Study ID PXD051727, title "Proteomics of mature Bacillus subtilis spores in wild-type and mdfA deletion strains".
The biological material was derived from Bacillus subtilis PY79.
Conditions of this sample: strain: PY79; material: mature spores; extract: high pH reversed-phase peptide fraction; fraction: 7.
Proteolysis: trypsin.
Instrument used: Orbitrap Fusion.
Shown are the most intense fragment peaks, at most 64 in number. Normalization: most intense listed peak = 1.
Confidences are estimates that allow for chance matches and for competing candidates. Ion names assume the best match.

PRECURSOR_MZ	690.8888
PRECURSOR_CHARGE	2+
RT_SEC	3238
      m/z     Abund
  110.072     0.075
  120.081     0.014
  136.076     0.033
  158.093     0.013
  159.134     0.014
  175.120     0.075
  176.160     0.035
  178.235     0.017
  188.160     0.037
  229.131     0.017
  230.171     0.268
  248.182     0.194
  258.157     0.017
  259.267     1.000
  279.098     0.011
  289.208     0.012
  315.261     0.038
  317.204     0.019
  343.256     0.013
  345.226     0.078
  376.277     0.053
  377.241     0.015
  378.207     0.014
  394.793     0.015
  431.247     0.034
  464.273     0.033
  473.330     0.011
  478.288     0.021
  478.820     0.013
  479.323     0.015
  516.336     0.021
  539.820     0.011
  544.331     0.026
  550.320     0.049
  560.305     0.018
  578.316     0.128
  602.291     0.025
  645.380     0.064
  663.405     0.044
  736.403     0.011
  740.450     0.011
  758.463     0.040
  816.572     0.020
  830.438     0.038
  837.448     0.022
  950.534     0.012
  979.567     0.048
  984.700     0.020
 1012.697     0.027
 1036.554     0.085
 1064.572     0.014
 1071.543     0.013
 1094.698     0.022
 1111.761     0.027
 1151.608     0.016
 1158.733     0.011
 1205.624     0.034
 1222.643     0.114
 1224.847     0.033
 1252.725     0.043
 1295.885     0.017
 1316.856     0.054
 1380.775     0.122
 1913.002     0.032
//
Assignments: cleaved tag (230.17), precursor+ (1380.78), b7+ (1036.55), y3+ (345.23), y1+ (175.12), b4+ (645.38), b5+ (758.46), b2+ (431.25), immonium Y (136.08), b3+ (544.33), y7+ (837.45), a3+ (516.34), b1+ (317.20), y2-NH3+ (229.13), y9+ (1064.57), y1-NH3+ (158.09), y8+ (950.53), a1+ (289.21), b5-H2O+ (740.45), y6+ (736.40)
Peptide call: [TMT6plex]-SNITIYDVAR
Match probability: 99%
Theoretical neutral mass: 1379.7612 Da; Precursor mass error: +1.4 ppm; Bonds covered: 7 of 9; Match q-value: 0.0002; Protein: Catabolite control protein A (ccpA, P25144); Residues: 2-11; Precursor neutral mass: 1379.763 Da